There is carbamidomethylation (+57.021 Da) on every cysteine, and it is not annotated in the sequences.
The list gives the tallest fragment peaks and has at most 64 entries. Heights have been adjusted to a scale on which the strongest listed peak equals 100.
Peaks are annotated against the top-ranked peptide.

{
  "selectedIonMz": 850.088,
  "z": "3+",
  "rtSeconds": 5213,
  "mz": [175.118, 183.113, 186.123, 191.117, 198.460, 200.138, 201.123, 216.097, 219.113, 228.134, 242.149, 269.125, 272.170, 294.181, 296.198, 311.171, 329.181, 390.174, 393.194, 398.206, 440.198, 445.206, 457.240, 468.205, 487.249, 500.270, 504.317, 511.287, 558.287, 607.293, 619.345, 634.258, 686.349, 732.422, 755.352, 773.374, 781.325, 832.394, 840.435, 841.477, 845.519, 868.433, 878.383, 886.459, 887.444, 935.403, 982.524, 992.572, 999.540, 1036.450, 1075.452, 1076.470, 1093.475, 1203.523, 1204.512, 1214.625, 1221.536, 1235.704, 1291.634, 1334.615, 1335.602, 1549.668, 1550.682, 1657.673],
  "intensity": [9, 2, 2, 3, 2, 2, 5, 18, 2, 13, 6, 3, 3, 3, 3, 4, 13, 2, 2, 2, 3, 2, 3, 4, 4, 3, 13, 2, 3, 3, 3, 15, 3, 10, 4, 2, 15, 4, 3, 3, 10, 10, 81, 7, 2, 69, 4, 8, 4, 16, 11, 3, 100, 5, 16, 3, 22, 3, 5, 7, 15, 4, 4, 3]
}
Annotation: 175.118 -> y1, 183.113 -> int SL-H2O, 200.138 -> a2, 201.123 -> int SL, 216.097 -> int NT, 228.134 -> b2, 242.149 -> int QL, 269.125 -> y5^2, 311.171 -> b3-H2O, 329.181 -> b3, 393.194 -> y3, 398.206 -> b4-H2O, 457.240 -> int SQLQ, 468.205 -> y9^2, 487.249 -> b5, 558.287 -> b6, 634.258 -> y6, 686.349 -> b7, 773.374 -> b8, 781.325 -> y7, 878.383 -> y8, 886.459 -> b9, 935.403 -> y9, 982.524 -> b10-NH3, 999.540 -> b10, 1036.450 -> y10, 1075.452 -> y11-H2O, 1093.475 -> y11, 1203.523 -> y12-H2O, 1204.512 -> y12-NH3, 1214.625 -> b12, 1221.536 -> y12, 1334.615 -> y13
Hits: {"LNTSAAQSLLSQLQGTGPFN(-17.03)GSSMR": 0.70}
Measured neutral mass: 2547.242 Da

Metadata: Sample organism: Sordaria macrospora. Sample conditions: strain: R19027 (wild type); genotype: wild type; genome: PRJNA391581; material: mycelium; time: 7 days; medium: BMM liquid medium; method: trypsin digestion, pH 8. Cleaved with trypsin.